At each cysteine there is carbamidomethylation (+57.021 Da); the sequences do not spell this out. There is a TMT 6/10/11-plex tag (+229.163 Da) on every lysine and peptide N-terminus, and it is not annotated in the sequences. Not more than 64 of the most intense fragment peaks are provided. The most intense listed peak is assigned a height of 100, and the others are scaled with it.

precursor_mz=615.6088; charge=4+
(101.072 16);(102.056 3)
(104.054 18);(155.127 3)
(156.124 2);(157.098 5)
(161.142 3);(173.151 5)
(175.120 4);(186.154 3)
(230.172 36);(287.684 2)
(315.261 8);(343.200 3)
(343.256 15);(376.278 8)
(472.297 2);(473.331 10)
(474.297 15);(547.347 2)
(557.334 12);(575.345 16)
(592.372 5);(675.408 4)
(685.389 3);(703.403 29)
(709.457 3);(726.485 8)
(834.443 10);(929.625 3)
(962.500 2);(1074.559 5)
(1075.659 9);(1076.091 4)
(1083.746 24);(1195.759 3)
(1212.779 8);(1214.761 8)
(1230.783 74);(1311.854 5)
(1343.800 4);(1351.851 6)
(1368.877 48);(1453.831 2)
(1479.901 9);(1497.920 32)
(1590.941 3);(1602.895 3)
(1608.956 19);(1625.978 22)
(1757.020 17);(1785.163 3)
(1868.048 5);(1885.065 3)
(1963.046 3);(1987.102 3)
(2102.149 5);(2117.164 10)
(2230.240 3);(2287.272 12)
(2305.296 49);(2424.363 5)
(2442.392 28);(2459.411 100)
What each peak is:
y1 +K 376.28
y2 +P 473.33
y4 +PR 726.49
y5 +K 1083.75
y6 +E 1212.78
y7 +V 1311.85
y8 +G 1368.88
y9 +E 1497.92
y10 +Q 1625.98
y11 +M 1757.02
y12 +Q 1885.07
y14 +MT 2117.16
b1 +I 343.26
b2 +M 474.30
b3 +T 575.35
b4 +Q 703.40
b5 +M 834.44
b6 +Q 962.50
b13 1987.10
y4-NH3 709.46
y6-NH3 1195.76
y8-NH3 1351.85
y9-H2O 1479.90
y10-NH3 1608.96
y12-NH3 1868.05
b3-H2O 557.33
b4-H2O 685.39
a1 315.26
a3 547.35
a4 675.41
precursor 2459.41
internal-GV 157.10
Q immonium 101.07
E immonium 102.06
M immonium 104.05
intact tag 230.17
Call: IMTQMQEGVEKPRPK (99%)
Modifications: only the fixed ones
Precursor mass error: +2.1 ppm
Matched intensity: 68%
Backbone bonds with an ion: 13 of 14
Source protein: Transcription termination/antitermination protein NusG (nusG, Q0K601)
Protein positions: 123-137
Neutral mass: 2458.406 Da
Residues the ladder does not order: P12-R13

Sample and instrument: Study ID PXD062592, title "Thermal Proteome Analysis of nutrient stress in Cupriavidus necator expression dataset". The specimen is from Cupriavidus necator H16. Recorded for this sample: strain: H16; material: cells. The digestion used trypsin. The mass spectrometer used for acquisition was Q Exactive. Where isotope peaks gave a fragment's charge, it was converted to its singly charged m/z.